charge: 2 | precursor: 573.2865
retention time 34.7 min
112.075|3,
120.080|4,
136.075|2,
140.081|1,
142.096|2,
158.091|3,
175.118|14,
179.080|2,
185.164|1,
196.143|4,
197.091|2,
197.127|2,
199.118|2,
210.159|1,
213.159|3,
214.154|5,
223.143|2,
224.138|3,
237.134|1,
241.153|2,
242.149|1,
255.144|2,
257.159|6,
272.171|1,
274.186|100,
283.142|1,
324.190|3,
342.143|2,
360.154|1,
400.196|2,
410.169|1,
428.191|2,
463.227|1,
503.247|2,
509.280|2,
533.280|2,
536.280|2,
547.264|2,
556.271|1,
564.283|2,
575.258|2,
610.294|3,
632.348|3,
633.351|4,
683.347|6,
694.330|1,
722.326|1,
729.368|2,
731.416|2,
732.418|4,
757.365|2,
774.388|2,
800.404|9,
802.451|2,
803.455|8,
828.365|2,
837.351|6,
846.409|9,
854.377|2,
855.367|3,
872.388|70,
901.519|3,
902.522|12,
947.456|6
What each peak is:
| m/z | ion |
|---|---|
| 120.080 | F immonium |
| 136.075 | Y immonium |
| 158.091 | y1-NH3 |
| 175.118 | y1 |
| 199.118 | b1 |
| 257.159 | y2-NH3 |
| 272.171 | a2 |
| 274.186 | y2 |
| 283.142 | b2-NH3 |
| 410.169 | internal-FFD |
| 463.227 | b3 |
| 536.280 | y4 |
| 564.283 | parent-H2O²⁺ |
| 610.294 | b4 |
| 683.347 | y5 |
| 729.368 | a5 |
| 757.365 | b5 |
| 846.409 | y6 |
| 854.377 | b6-H2O |
| 855.367 | b6-NH3 |
| 872.388 | b6 |
| 947.456 | y7 |
Rank 1: [Acetyl]-RTYFFDVR (confidence 85%); alternatively something else (confidence 15%)
Modifications: acetylation on the N-terminus | Elemental formula: C54H76N14O14 | Error: -7.1 ppm | Share of listed intensity explained: 68% | Source protein: DNA-binding protein (Fjoh_2199, A5FHT6) | Measured neutral mass: 1144.558 Da

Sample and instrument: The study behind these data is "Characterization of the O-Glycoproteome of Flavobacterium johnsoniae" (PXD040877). Sample source (organism): Flavobacterium johnsoniae UW101. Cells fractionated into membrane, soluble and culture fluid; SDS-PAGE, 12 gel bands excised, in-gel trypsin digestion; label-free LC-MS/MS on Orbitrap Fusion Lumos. Sample conditions: strain: UW101; material: soluble fraction; extract: SDS-PAGE gel bands, trypsin digest. Enzyme used for proteolysis: trypsin. The instrument in this experiment was Orbitrap Fusion Lumos.